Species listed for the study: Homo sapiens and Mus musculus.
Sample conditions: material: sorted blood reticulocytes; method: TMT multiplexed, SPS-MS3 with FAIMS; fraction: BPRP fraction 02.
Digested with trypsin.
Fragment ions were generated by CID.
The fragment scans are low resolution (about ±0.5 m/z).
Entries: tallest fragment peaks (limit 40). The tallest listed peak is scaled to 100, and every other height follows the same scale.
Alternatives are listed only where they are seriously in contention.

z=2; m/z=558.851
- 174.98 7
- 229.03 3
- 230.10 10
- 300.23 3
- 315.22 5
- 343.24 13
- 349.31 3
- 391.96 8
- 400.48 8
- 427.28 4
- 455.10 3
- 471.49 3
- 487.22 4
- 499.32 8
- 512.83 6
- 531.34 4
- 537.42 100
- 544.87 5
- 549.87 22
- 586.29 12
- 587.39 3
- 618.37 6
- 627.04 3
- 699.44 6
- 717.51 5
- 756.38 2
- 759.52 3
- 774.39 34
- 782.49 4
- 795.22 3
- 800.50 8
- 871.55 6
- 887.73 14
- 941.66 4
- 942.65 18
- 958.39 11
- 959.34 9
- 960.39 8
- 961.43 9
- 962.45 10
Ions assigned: y1 (174.98), y5 (531.34), y6 (618.37), y7 (717.51), y8 (774.39), b1 (343.24), b3 (499.32), b4 (586.29), b6 (800.50), b7 (871.55), b8 (942.65), y2-NH3 (229.03), y3-NH3 (300.23), y8-H2O (756.38), b6-H2O (782.49), a1 (315.22), a3 (471.49), precursor-H2O 2+ (549.87), b4 M+1 (587.39)
Assignment: [TMT6plex]-LGVSLTAAR [very high, 99%]
Modifications: a TMT 6/10/11-plex tag on the N-terminus
Theoretical neutral mass: 1115.6865 Da
Explained intensity: 42%
From protein: Elongator complex protein 6 (Elp6, Q8BK75)
Location: 68-76
Species: Mus musculus